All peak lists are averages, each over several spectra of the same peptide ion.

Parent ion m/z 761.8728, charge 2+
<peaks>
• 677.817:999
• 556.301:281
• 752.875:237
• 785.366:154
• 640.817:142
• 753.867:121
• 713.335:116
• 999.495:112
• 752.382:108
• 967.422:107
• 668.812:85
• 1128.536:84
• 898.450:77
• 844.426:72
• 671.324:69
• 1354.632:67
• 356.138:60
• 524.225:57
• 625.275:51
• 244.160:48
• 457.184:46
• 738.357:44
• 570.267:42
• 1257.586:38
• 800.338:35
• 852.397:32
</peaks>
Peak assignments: y2 +PK 244.160, y5 +PTN 556.301, y6 +D 671.324, y7 +N 785.366, y8 +I 898.450, y9 +T 999.495, y10 +E 1128.536, y11 +E 1257.586, y12 +P 1354.632, y12^2+ 677.817, y13^2+ +A 713.335, b5 524.225, b6 +T 625.275, b7 +I 738.357, b8 +N 852.397, b9 +D 967.422, y12-H2O^2+ 668.812, int. PEE 356.138, int. PEET 457.184, int. PEETI 570.267
Match: PAPEETINDPTNPK (99%)
Modifications: none; Molecular formula: C65H103N17O25; Calculated monoisotopic mass: 1521.7311 Da; Intensity explained: 78%; Bond coverage: 10 of 13; Order not shown by the fragments: P10-N12, P13-K14

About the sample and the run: Sample: Zea mays. Fragmentation mode: CID.